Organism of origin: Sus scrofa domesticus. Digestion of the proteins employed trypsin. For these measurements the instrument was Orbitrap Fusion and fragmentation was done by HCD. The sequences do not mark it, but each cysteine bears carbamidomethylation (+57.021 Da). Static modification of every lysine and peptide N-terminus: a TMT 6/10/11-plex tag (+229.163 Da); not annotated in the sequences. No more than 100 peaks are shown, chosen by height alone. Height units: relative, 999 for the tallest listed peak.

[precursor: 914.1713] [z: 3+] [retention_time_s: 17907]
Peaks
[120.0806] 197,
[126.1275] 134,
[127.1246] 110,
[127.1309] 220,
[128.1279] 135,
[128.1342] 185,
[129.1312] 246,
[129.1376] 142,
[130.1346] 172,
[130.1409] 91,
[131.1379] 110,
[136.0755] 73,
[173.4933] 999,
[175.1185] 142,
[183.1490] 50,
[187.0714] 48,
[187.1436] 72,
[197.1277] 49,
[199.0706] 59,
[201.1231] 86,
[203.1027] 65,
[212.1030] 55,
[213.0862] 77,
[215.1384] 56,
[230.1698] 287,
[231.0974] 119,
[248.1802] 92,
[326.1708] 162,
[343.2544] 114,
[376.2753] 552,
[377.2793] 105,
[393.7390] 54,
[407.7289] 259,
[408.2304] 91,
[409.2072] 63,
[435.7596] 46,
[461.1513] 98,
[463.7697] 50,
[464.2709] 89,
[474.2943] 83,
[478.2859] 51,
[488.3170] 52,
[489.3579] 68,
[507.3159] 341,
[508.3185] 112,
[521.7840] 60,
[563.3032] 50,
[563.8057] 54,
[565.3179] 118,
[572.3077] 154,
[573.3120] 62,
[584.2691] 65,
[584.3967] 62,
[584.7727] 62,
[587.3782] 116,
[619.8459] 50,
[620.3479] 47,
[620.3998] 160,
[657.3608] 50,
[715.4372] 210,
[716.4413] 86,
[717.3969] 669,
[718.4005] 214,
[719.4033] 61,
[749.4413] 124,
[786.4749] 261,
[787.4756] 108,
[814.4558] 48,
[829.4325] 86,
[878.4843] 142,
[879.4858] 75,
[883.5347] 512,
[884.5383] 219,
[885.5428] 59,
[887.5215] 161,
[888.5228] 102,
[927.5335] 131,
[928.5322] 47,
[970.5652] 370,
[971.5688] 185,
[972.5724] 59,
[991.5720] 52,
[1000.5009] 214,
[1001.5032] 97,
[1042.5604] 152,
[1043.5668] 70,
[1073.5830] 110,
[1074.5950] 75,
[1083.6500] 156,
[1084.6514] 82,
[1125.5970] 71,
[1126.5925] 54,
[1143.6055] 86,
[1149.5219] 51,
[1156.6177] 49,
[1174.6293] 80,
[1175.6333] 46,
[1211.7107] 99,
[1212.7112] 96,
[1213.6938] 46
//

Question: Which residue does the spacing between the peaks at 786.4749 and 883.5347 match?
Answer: Peak-to-peak difference 97.0598; matches proline (P), residue mass 97.0528.

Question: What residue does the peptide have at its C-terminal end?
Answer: Arginine, written R.

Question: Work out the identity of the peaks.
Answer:
175.1185 y1
488.3170 y4
786.4749 y8
883.5347 y9
970.5652 y10
1083.6500 y11
1211.7107 y13
343.2544 b1
717.3969 b5
814.4558 b6
927.5335 b7
1042.5604 b8
1143.6055 b9
1125.5970 b9-H2O
212.1030 int PGG
326.1708 int DPL
230.1698 whole tag
126.1275 reporter ion
127.1246 reporter ion
127.1309 reporter ion
128.1279 reporter ion
128.1342 reporter ion
129.1312 reporter ion
129.1376 reporter ion
130.1346 reporter ion
130.1409 reporter ion
131.1379 reporter ion
718.4005 b5 isotope
719.4033 b5 2nd isotope
787.4756 y8 isotope
884.5383 y9 isotope
885.5428 y9 2nd isotope
928.5322 b7 isotope
971.5688 y10 isotope
972.5724 y10 2nd isotope
1043.5668 b8 isotope
1084.6514 y11 isotope
1126.5925 b9-H2O isotope
1212.7112 y13 isotope

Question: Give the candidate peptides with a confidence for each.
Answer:
* LTASDPLDTLGSEGALSPGGLASLLR (99%)